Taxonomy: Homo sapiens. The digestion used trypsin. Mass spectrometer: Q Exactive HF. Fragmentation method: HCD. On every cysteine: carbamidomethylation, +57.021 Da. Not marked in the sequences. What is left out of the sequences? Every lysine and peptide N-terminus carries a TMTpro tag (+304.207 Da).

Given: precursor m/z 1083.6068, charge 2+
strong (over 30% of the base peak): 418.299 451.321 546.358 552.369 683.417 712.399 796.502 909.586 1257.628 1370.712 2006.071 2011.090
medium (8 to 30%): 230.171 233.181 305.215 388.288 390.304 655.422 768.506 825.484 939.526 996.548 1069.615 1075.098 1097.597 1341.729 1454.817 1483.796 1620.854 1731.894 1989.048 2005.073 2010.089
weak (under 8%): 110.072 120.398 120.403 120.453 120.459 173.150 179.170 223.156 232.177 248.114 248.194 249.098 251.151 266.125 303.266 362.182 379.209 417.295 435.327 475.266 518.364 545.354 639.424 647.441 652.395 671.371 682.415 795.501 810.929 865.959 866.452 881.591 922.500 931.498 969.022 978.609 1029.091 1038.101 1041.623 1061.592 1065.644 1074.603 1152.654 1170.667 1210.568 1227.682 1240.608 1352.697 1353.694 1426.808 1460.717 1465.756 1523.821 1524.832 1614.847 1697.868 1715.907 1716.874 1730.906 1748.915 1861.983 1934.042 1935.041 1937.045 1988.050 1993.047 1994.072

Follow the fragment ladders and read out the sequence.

The precursor ion at m/z 1083.6068 carries charge 2+, so its neutral mass is 2165.199 Da.

The y-ion series, read from the C-terminus, with a start of 19.018 (water plus a proton):
y1 451.321: +432.303 = K(+304.21)
y2 552.369: +101.048 = T
y3 712.399: +160.030 = C(+57.02)
y4 825.484: +113.085 = L/I
y5 939.526: +114.042 = N
y6 996.548: +57.022 = G
y7 1097.597: +101.049 = T
y8 1257.628: +160.031 = C(+57.02)
y9 1370.712: +113.084 = L/I
y10 1483.796: +113.084 = L/I
y11 1620.854: +137.058 = H
y12 1748.915: +128.061 = Q
Last y ion to MH+: 417.29 = L/I with the terminal +304.21

b series read N-terminus first; origin at a proton (1.007):
b1 418.299: +417.292 = L/I with the terminal +304.21
b2 546.358: +128.059 = Q
b3 683.417: +137.059 = H
b4 796.502: +113.085 = L/I
b5 909.586: +113.084 = L/I
b6 1069.615: +160.029 = C(+57.02)
b7 1170.667: +101.052 = T
b8 1227.682: +57.015 = G
b9 1341.729: +114.047 = N
b10 1454.817: +113.088 = L/I
b11 1614.847: +160.030 = C(+57.02)
b12 1715.907: +101.060 = T
Difference between MH+ less water and the last b ion: 432.29 = K(+304.21)

Peptide matched to the spectrum: IQHILCTGNLCTK, computed mass 2165.195 Da. The steps do not tell L from I, so the letters chosen there are not shown by the ladders.

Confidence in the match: 99%
Interpreted peaks:
y1: 451.32
y2: 552.37
y3: 712.40
y4: 825.48
y5: 939.53
y6: 996.55
y7: 1097.60
y8: 1257.63
y9: 1370.71
y10: 1483.80
y11: 1620.85
y11++: 810.93
y12: 1748.92
b1: 418.30
b2: 546.36
b3: 683.42
b4: 796.50
b5: 909.59
b6: 1069.62
b7: 1170.67
b8: 1227.68
b9: 1341.73
b9++: 671.37
b10: 1454.82
b11: 1614.85
b12: 1715.91
y5-NH3: 922.50
y8-NH3: 1240.61
y9-H2O: 1352.70
y9-NH3: 1353.69
y12-H2O: 1730.91
y12-NH3: 1731.89
y12-H2O++: 865.96
y12-NH3++: 866.45
b7-H2O: 1152.65
b12-H2O: 1697.87
a1: 390.30
a2: 518.36
a3: 655.42
a4: 768.51
a5: 881.59
a6: 1041.62
parent-H2O++: 1074.60
parent-NH3++: 1075.10
int. HI-CO: 223.16
int. HI: 251.15
int. QH: 266.13
int. QHI: 379.21
Imm-H: 110.07
whole tag: 305.22